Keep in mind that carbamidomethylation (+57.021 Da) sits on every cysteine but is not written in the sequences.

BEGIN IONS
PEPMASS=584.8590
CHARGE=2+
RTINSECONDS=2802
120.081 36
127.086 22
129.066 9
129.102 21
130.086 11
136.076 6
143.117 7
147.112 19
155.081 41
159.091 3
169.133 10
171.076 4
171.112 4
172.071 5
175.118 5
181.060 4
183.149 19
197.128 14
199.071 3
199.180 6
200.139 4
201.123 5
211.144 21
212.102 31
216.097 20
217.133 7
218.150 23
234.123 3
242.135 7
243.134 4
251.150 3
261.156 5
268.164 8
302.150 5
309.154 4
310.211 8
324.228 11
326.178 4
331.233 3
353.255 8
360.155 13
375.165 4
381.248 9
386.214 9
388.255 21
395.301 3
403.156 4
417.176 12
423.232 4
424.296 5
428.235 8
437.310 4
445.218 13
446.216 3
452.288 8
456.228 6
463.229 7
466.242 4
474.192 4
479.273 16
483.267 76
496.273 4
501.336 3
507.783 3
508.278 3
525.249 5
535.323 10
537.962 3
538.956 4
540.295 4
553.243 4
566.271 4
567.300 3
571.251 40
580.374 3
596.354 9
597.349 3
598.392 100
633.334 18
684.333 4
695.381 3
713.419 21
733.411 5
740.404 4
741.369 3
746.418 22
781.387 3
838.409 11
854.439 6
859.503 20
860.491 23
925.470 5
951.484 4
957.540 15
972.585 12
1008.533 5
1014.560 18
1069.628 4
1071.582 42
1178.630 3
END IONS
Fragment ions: 147.11 -> y_1 +K | 261.16 -> y_3 +GG | 463.23 -> y_4 +W[Oxidation] | 633.33 -> y_6 +GI | 746.42 -> y_7 +L | 859.50 -> y_8 +I | 972.59 -> y_9 +L | 535.32 -> y_10²⁺ +P | 197.13 -> b_2 +VP | 310.21 -> b_3 +L | 129.10 -> y_1-H2O | 130.09 -> y_1-NH3 | 445.22 -> y_4-H2O | 169.13 -> a_2 | 159.09 -> imm. W
Proposed peptide: VPLILGIW[Oxidation]GGK
Confidence: 40%
Lower-ranked matches: none close
Observed mass: 1167.703 Da

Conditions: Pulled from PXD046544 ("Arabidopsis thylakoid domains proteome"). The sample was obtained from Arabidopsis thaliana. Recorded for this sample: strain: Col-0; genotype: wild type; material: thylakoid grana fraction. Cleavage enzyme: trypsin. Data were collected with HCD fragmentation on Q Exactive.